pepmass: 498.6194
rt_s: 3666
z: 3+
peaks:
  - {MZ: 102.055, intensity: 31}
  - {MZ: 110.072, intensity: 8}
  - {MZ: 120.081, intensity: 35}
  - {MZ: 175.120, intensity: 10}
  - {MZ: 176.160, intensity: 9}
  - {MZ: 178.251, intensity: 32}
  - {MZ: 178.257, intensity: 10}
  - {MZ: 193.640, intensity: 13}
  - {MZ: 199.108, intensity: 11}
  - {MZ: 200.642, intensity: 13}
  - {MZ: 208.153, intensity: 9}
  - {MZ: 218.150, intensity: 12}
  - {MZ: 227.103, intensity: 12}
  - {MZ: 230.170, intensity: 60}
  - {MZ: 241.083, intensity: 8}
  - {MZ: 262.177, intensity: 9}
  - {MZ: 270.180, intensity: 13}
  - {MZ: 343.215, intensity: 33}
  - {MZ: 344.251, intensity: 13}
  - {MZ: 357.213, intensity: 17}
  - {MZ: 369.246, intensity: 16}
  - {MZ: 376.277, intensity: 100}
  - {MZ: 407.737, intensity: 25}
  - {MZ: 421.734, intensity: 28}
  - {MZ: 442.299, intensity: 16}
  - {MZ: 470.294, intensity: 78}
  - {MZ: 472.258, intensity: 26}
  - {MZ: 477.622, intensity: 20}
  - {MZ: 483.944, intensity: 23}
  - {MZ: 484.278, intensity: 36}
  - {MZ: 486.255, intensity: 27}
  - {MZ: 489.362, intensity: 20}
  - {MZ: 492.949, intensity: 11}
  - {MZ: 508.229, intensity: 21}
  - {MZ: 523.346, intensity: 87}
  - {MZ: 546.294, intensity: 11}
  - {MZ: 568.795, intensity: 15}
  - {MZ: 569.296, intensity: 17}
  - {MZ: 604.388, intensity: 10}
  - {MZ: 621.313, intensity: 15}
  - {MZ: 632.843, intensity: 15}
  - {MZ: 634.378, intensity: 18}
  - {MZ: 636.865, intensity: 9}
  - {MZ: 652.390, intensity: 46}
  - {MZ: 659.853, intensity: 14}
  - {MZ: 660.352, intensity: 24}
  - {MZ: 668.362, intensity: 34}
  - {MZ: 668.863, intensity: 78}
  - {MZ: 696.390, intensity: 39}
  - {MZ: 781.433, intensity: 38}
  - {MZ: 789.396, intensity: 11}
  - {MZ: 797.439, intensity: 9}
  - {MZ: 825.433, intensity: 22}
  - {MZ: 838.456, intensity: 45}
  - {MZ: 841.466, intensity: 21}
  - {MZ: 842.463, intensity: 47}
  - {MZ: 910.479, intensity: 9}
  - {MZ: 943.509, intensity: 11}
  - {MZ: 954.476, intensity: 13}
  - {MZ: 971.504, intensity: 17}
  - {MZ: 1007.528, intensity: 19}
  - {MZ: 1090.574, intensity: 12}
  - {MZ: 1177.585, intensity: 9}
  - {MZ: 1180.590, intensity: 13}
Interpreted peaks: 376.277: y1, 523.346: y2, 262.177: y2++, 652.390: y3, 781.433: y4, 910.479: y5, 1007.528: y6, 193.640: b1++, 357.213: b4++, 842.463: b5, 421.734: b5++, 971.504: b6, 486.255: b6++, 634.378: y3-H2O, 1090.574: y7-H2O, 470.294: b2-NH3, 696.390: b4-NH3, 825.433: b5-NH3, 954.476: b6-NH3, 943.509: a6, 492.949: precursor-NH3+++, 199.108: internal TP, 227.103: internal PE, 102.055: immonium E, 120.081: immonium F, 230.170: intact tag
Putative peptide: [+229.1629]-RTPEQ[+0.9840]EFK[+229.1629] - 99%
Modified residues: a TMT 6/10/11-plex tag on the N-terminus, deamidation on Q5 and a TMT 6/10/11-plex tag on K8 | Elemental formula: C61[13C]8H110N14[15N]2O20 | Monoisotopic mass: 1492.8291 Da | Error: +4.8 ppm | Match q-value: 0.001 | Source protein: Phenylalanine--tRNA ligase beta subunit (pheT, B8G0L9) | Species: Desulfitobacterium hafniense | Precursor neutral mass: 1492.836 Da | Stretches of unproven order: none

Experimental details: Origin (species): Desulfitobacterium hafniense DCB-2. Sample conditions: strain: DCB-2; material: cells; extract: OFF-Gel peptide fraction; fraction: 03. Peptides were generated by digestion with trypsin. Mass spectrometer Orbitrap Fusion Lumos, fragmentation HCD.